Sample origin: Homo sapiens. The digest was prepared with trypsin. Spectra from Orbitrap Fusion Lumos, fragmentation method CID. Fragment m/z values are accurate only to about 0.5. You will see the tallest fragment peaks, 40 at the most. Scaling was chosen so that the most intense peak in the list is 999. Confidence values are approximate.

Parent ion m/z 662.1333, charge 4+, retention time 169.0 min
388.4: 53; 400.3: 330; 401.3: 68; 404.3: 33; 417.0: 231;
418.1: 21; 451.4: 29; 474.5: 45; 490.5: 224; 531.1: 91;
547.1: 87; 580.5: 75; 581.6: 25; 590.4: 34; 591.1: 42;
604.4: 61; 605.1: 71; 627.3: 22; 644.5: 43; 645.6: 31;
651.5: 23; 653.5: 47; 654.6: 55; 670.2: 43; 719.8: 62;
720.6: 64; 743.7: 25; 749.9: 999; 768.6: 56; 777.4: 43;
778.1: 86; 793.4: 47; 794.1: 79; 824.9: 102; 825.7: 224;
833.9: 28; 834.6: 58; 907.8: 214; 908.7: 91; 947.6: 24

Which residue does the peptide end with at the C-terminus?
Arginine (R)

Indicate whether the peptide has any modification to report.
Yes, it is modified: a TMTpro tag on the N-terminus and a TMTpro tag on K14.

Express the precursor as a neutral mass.
The value is 2644.504 Da, the product of (m/z − 1.00728) and 4.

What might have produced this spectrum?
[TMTpro]-VPAFLDLFMQSLFK[TMTpro]PGAR
Assignment confidence: 99%

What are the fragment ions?
400.3 -> y4, 401.3 -> y4 M+1, 404.3 -> b1, 417.0 -> y5^2 or b5^2, 490.5 -> y6^2, 531.1 -> b7^2, 547.1 -> y7^2, 654.6 -> y9^2, 777.4 -> b11^2, 793.4 -> y11^2, 824.9 -> b12-H2O^2, 907.8 -> y13^2 or b13^2, 947.6 -> b6

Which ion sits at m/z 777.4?
The annotation at m/z 777.4 is b11^2, which stands for the first 11 residues (VPAFLDLFMQS), charge 2+.

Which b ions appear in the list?
b1, b6, b7 and b11.

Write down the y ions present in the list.
y4, y6, y7, y9 and y11.

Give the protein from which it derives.
Negative elongation factor C/D (NELFCD, Q8IXH7), residues 330 to 347.